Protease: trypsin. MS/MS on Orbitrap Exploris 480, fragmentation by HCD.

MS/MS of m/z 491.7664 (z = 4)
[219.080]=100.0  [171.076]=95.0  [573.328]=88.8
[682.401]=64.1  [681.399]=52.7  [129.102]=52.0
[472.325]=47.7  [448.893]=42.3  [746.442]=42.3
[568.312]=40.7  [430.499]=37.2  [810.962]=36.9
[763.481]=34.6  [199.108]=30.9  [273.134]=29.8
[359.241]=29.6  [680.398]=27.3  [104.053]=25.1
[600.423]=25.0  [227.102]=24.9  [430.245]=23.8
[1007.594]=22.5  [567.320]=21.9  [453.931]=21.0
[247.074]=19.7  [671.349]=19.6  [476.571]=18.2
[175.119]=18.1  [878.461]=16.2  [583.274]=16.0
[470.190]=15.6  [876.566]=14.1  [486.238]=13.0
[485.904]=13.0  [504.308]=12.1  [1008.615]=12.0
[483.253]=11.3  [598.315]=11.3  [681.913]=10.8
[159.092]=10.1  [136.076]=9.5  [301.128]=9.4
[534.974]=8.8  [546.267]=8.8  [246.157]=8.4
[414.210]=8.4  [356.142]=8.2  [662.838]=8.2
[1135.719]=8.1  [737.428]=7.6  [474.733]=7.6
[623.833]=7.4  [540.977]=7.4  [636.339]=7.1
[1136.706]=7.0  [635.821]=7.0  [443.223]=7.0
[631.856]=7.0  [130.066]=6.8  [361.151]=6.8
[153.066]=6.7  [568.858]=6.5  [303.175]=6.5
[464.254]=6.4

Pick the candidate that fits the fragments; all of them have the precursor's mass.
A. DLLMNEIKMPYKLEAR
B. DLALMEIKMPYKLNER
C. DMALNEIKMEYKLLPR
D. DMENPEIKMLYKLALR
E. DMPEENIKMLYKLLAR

E

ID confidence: confident
Ion assignments:
mz,ion
104.053,immonium M
136.076,immonium Y
175.119,y1
219.080,a2
246.157,y2
247.074,b2
356.142,int. PEE
359.241,y3
430.245,y14^4
430.499,y14^4 13C
470.190,int. PEEN
472.325,y4
504.308,y8^2
540.977,y13^3
573.328,y14^3
583.274,int. PEENI
600.423,y5
681.913,y11^2
737.428,y12-H2O^2
746.442,y12^2
763.481,y6
810.962,y13^2
876.566,y7